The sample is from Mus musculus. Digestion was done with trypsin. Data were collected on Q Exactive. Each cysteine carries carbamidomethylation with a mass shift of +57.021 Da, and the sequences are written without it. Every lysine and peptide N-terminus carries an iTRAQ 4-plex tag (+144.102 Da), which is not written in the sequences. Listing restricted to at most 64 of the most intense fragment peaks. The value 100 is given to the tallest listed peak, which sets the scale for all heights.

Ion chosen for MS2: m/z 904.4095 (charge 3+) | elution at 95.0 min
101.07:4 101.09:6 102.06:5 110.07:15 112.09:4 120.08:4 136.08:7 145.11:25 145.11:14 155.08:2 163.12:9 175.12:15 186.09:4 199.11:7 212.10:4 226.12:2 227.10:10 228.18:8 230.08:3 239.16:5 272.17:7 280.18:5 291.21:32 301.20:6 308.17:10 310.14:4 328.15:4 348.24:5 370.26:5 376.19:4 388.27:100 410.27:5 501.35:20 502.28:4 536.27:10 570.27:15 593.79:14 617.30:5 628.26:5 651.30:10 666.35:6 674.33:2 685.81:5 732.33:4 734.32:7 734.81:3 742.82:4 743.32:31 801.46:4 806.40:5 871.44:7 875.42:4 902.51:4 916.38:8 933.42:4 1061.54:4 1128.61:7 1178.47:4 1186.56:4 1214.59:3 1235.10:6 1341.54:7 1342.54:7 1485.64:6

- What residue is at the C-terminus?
  Residue: lysine (K).

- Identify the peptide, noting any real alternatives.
  YFDNKDDDS(+79.97)DPETANDLPK 0.99

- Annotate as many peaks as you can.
  102.06 -> imm. E | 120.08 -> imm. F | 136.08 -> imm. Y | 145.11 -> cleaved tag | 186.09 -> AN internal | 199.11 -> PE-CO internal | 227.10 -> PE internal | 230.08 -> DN internal | 280.18 -> a1 | 291.21 -> y1 | 308.17 -> b1 | 310.14 -> PET-H2O internal | 328.15 -> PET internal | 370.26 -> y2-H2O | 388.27 -> y2 | 501.35 -> y3 | 502.28 -> DNK internal | 536.27 -> b6(2+) | 570.27 -> b3 | 593.79 -> b7(2+) | 617.30 -> DNKD internal | 628.26 -> PETAND internal | 651.30 -> b8(2+) | 685.81 -> b9-H3PO4(2+) | 743.32 -> b10-H3PO4(2+) | 801.46 -> y6 | 902.51 -> y7 | 1128.61 -> y9 | 1186.56 -> b7 | 1485.64 -> b10-H3PO4

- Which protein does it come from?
  Zinc finger protein 639 (Znf639, Q99KZ6), residues 52 to 70; it is shared, with other genes numbering 1.